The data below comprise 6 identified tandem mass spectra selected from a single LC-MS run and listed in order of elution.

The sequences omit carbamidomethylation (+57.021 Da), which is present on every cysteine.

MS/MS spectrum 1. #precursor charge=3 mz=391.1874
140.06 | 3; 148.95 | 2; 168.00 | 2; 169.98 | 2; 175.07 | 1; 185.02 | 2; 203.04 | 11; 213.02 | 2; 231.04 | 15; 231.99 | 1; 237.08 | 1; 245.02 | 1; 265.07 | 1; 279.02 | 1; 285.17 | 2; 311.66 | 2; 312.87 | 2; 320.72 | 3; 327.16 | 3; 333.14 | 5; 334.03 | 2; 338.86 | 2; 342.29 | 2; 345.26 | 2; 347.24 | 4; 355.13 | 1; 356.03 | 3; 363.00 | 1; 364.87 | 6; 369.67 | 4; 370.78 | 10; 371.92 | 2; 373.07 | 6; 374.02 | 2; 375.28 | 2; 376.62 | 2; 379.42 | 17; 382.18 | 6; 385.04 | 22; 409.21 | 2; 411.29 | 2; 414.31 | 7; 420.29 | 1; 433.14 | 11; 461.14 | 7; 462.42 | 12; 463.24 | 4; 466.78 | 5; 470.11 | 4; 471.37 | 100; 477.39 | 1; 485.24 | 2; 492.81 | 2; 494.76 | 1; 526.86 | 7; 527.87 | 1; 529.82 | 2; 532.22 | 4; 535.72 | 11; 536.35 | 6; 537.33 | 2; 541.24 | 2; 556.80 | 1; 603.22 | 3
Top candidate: TENSHAAQSAR (99%)
Precursor mass error: +2.2 ppm | Intensity explained: 56% | Bond coverage: 7 of 10
What each peak is:
  203.04 a2
  231.04 b2
  320.72 b6²⁺
  333.14 y3
  370.78 y7²⁺
  385.04 precursor-H2O³⁺
  461.14 y4
  462.42 y9-H2O²⁺
  471.37 y9²⁺
  532.22 y5
  535.72 y10²⁺
  603.22 y6

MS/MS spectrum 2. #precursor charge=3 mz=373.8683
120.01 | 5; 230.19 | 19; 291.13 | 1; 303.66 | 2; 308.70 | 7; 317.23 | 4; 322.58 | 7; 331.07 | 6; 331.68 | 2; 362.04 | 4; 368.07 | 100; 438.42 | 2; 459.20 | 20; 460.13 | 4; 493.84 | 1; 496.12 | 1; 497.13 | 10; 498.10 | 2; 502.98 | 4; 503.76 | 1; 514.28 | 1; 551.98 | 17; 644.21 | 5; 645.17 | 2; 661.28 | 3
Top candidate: QGRTAFPASGK (99%)
Precursor mass error: -0.2 ppm | Intensity explained: 77% | Bond coverage: 4 of 10
What each peak is:
  120.01 imm F
  230.19 y5²⁺
  291.13 y3
  362.04 y4
  368.07 precursor-H2O³⁺
  459.20 y5
  460.13 y5 13C
  497.13 b5-NH3
  498.10 b5-NH3 13C
  514.28 b5
  644.21 b6-NH3
  645.17 b6-NH3 13C
  661.28 b6

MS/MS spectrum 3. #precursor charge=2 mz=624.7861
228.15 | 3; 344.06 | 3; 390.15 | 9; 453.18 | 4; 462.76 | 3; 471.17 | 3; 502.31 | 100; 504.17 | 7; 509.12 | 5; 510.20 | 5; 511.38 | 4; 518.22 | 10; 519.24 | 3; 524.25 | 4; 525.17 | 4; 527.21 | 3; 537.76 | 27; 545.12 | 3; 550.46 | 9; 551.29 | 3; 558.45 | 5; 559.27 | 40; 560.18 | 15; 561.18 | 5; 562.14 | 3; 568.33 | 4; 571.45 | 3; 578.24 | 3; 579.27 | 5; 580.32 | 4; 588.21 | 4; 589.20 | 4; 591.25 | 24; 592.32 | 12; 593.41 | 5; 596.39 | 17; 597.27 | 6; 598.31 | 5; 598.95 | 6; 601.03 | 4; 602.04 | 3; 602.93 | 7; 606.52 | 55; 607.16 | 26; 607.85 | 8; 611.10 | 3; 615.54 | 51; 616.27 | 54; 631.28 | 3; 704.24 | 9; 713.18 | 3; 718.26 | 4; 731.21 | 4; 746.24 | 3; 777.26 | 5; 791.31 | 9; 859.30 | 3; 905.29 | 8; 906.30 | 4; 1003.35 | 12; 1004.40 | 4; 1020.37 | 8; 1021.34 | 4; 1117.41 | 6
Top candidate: MPDNSISNTNR (99%)
Precursor mass error: +1.0 ppm | Intensity explained: 34% | Bond coverage: 8 of 10
What each peak is:
  344.06 b3
  390.15 y3
  453.18 y8²⁺
  504.17 y4
  527.21 b5-H2O
  545.12 b5
  550.46 y10-H2O²⁺
  559.27 y10²⁺
  591.25 y5
  592.32 y5 13C
  615.54 precursor-H2O²⁺
  704.24 y6
  791.31 y7
  859.30 b8
  905.29 y8
  906.30 y8 13C
  1003.35 y9-NH3
  1004.40 y9-NH3 13C
  1020.37 y9
  1021.34 y9 13C
  1117.41 y10

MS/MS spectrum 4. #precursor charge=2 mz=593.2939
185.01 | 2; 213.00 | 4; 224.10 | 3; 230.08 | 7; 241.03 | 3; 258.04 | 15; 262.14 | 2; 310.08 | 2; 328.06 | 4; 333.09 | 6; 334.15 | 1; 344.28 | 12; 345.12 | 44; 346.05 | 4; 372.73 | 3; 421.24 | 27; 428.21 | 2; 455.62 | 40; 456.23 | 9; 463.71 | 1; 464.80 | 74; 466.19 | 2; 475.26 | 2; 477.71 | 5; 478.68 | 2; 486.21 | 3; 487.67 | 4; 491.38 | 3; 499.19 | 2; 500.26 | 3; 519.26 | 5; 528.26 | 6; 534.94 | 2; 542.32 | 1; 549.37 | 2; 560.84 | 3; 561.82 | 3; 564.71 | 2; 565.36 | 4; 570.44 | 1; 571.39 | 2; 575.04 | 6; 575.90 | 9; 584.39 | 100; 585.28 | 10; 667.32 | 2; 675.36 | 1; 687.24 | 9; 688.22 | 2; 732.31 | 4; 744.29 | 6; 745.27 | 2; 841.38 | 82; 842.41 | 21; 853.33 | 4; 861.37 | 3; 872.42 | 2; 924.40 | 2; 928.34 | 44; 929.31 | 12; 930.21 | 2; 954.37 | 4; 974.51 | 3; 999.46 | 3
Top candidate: WASPGPAWASR (99%)
Precursor mass error: +0.5 ppm | Intensity explained: 81% | Bond coverage: 8 of 10
What each peak is:
  230.08 a2
  258.04 b2
  328.06 b3-NH3
  333.09 y3
  344.28 y6²⁺
  345.12 b3
  372.73 y7²⁺
  421.24 y8²⁺
  455.62 y9-H2O²⁺
  464.80 y9²⁺
  499.19 b5
  500.26 y10²⁺
  519.26 y4
  584.39 precursor-H2O²⁺
  687.24 y6
  688.22 y6 13C
  744.29 y7
  745.27 y7 13C
  841.38 y8
  842.41 y8 13C
  853.33 b8
  924.40 b9
  928.34 y9
  929.31 y9 13C
  999.46 y10

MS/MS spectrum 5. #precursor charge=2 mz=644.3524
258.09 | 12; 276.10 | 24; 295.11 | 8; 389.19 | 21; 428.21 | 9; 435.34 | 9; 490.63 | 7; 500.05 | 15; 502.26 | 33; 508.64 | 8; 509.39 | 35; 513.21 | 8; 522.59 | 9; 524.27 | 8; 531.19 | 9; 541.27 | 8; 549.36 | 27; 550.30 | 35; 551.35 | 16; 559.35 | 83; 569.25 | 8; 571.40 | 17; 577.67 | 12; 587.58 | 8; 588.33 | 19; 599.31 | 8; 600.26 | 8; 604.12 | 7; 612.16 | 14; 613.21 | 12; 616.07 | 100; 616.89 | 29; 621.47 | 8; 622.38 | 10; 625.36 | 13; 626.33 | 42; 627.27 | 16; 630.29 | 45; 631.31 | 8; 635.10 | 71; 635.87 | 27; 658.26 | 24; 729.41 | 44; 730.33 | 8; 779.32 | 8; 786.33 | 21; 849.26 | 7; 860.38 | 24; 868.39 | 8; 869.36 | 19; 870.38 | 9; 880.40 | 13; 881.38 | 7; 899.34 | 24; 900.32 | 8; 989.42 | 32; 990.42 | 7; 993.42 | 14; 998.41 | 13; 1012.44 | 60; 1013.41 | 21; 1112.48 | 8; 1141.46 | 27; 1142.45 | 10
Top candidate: GLQEMVQLLEK (99%)
Precursor mass error: -0.1 ppm | Intensity explained: 57% | Bond coverage: 9 of 10
What each peak is:
  258.09 y2-H2O
  276.10 y2
  389.19 y3
  428.21 b4
  502.26 y4
  531.19 a5
  541.27 b5-H2O
  559.35 y9²⁺ or b5
  616.07 y10²⁺
  630.29 y5
  631.31 y5 13C
  635.10 precursor-H2O²⁺
  658.26 b6
  729.41 y6
  730.33 y6 13C
  786.33 b7
  860.38 y7
  899.34 b8
  900.32 b8 13C
  989.42 y8
  990.42 y8 13C
  1012.44 b9
  1013.41 b9 13C
  1141.46 b10
  1142.45 b10 13C

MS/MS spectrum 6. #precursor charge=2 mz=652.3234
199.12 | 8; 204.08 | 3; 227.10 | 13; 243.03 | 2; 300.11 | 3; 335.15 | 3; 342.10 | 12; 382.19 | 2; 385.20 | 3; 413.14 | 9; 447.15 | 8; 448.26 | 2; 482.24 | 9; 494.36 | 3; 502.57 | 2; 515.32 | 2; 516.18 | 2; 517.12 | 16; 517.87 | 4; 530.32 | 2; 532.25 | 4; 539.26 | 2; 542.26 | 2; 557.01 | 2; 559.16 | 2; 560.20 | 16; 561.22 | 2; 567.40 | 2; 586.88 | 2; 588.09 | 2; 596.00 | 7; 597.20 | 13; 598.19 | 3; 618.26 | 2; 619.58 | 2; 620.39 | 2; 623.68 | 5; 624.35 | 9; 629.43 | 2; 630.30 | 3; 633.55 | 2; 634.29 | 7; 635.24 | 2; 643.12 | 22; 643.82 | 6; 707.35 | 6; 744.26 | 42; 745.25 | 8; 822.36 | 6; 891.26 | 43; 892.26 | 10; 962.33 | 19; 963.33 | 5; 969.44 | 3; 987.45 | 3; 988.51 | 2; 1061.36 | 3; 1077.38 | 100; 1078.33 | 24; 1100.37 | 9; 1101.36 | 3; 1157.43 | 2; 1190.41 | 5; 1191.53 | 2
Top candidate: ILDAFFDFMGK (99%)
Precursor mass error: +0.3 ppm | Intensity explained: 79% | Bond coverage: 10 of 10
What each peak is:
  199.12 a2
  204.08 y2
  227.10 b2
  335.15 y3
  342.10 b3
  385.20 a4
  413.14 b4
  482.24 y4
  532.25 a5
  539.26 y9²⁺
  542.26 b5-H2O
  560.20 b5
  561.22 b5 13C
  597.20 y5
  598.19 y5 13C
  643.12 precursor-H2O²⁺
  707.35 b6
  744.26 y6
  745.25 y6 13C
  822.36 b7
  891.26 y7
  892.26 y7 13C
  962.33 y8
  963.33 y8 13C
  969.44 b8
  1077.38 y9
  1078.33 y9 13C
  1100.37 b9
  1101.36 b9 13C
  1157.43 b10
  1190.41 y10
  1191.53 y10 13C

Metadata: Recorded for this sample: run type: standard; material: synthetic tryptic peptide pool. How were the spectra acquired? On Orbitrap Fusion ETD, using CID. Fragment m/z values are accurate only to about 0.5. The peptides are synthetic standards.